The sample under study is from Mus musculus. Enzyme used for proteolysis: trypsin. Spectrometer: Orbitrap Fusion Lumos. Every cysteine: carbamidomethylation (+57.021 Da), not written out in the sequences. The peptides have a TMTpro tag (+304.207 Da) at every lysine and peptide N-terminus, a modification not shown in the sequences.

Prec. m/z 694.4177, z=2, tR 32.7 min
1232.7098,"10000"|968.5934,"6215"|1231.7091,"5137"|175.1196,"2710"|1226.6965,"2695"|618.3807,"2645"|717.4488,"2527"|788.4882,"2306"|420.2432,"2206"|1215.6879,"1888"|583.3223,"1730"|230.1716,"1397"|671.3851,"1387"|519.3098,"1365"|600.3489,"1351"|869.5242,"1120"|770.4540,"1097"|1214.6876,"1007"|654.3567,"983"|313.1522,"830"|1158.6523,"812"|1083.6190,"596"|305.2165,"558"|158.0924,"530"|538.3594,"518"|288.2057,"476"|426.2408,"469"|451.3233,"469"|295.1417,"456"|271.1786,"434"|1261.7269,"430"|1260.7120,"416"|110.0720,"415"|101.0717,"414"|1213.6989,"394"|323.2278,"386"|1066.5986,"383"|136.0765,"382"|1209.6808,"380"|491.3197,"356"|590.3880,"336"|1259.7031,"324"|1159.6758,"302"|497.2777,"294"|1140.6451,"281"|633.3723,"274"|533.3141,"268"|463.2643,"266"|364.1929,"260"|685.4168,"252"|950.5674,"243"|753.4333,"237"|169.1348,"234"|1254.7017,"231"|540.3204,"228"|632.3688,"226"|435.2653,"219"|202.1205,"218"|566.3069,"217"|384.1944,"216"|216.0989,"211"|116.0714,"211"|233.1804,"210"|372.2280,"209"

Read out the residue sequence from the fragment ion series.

The precursor's neutral mass is 1386.821 Da, given m/z 694.4177 and charge 2+.

y series from the C-terminal end, starting value H2O + H+ (19.018):
y1 175.1196: +156.1018 = R
y2 288.2057: +113.0861 = L/I
y ion 600.3489: +312.1432 = a stretch of undetermined residues
y ion 671.3851: +71.0362 = A
y ion 770.4540: +99.0689 = V
y ion 869.5242: +99.0702 = V
y ion 968.5934: +99.0692 = V
From the last y ion up to MH+: 419.23 = D with the terminal +304.21

The b ions, taken from the N-terminus, build up from a proton (1.007):
b1 420.2432: +419.2359 = D with the terminal +304.21
b2 519.3098: +99.0666 = V
b3 618.3807: +99.0709 = V
b4 717.4488: +99.0681 = V
b5 788.4882: +71.0394 = A

Putting the steps together: DVVVA{312.1432}LR. This is not a full sequence. Mass does not tell L from I, so L stands for either.

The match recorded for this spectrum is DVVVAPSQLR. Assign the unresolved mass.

The gap of 312.1432 is PSQ, calculated 312.143.
Total: 1386.816 Da calculated, 1386.821 Da from the precursor.

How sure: 0.99
Peak assignments:
y9	968.5934
y1	175.1196
b3	618.3807
b4	717.4488
b5	788.4882
b1	420.2432
y5-NH3	583.3223
y6	671.3851
b2	519.3098
y5	600.3489
y8	869.5242
y7	770.4540
y6-NH3	654.3567
int PSQ	313.1522
cleaved tag	305.2165
y1-NH3	158.0924
y2	288.2057
int PSQ-H2O	295.1417
y2-NH3	271.1786
immonium Q	101.0717
a2	491.3197
a3	590.3880
prec-H2O(2+)	685.4168
y7-NH3	753.4333
y8(2+)	435.2653
int SQ	216.0989